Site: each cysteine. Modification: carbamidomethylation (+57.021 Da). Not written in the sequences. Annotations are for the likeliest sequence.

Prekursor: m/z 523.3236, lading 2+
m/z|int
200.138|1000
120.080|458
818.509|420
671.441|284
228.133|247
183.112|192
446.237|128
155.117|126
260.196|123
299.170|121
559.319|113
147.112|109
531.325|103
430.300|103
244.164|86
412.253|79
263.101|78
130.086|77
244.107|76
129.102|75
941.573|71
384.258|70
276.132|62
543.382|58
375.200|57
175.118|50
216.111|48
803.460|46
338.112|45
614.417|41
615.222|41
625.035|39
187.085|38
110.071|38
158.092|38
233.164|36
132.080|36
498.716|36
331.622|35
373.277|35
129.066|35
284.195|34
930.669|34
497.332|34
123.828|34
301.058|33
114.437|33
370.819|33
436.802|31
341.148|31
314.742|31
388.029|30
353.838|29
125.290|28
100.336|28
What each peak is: 147.112 is y1 +K, 260.196 is y2 +I, 373.277 is y3 +I, 430.300 is y4 +G, 543.382 is y5 +I, 614.417 is y6 +A, 671.441 is y7 +G, 818.509 is y8 +F, 228.133 is b2 +NL, 375.200 is b3 +F, 129.102 is y1-H2O, 130.086 is y1-NH3, 200.138 is a2, 129.066 is int. GA, 276.132 is int. FGA, 284.195 is int. IGI, 299.170 is int. GAIG, 120.080 is F immonium
Candidate: NLFGAIGIIK
How sure: high
Elemental formula: C50H84N12O12 | Calculated monoisotopic mass: 1044.6332 Da | Error: -0.5 ppm | Cleavages seen: 8 of 9 | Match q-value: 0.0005 | Protein: RNA-binding protein FUS-like isoform X1 (LOC116288841, A0A6P8H599) | Location: 222-231 | Precursor neutral mass: 1044.633 Da

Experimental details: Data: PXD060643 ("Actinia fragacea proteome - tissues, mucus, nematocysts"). Sample species: Actinia fragacea. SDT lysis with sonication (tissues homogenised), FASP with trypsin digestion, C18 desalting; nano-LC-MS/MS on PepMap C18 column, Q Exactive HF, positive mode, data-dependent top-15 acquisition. Recorded for this sample: extract: SDT buffer protein extract, trypsin digest. Digestion of the proteins employed trypsin. What were the spectra measured on? Q Exactive HF.